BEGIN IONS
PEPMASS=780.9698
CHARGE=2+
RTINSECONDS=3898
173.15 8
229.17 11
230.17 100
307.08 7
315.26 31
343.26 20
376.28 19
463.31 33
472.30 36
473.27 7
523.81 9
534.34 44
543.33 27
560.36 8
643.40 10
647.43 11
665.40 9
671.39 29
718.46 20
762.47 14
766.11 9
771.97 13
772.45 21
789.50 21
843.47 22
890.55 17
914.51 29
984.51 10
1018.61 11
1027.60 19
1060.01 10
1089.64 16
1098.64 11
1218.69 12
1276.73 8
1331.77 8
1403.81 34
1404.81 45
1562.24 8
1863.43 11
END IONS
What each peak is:
y1 +K(+229.16)	376.28
y2 +S	463.31
y3 +A	534.34
y4 +I	647.43
y5 +A	718.46
y6 +A	789.50
y7 +T	890.55
y8 +Q	1018.61
y9 +A	1089.64
y10 +E	1218.69
b1 +(+229.16)-I	343.26
b2 +E	472.30
b3 +A	543.33
b4 +Q	671.39
b5 +T	772.45
b6 +A	843.47
b7 +A	914.51
b8 +I	1027.60
b9 +A	1098.64
a1	315.26
a4	643.40
precursor-H2O++	771.97
intact tag	230.17
Suggested sequence: (+229.16)-IEAQTAAIASK(+229.16)
Match probability: 99%
Modifications: a TMT 6/10/11-plex tag on the N-terminus and a TMT 6/10/11-plex tag on K11; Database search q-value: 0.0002

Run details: Species: Synechococcus elongatus PCC 7942 = FACHB-805. The sample: strain: PCC 7942; time: dusk; extract: insoluble pellet fraction. Proteins were digested with trypsin. Instrument: Orbitrap Fusion Lumos; fragmentation: HCD.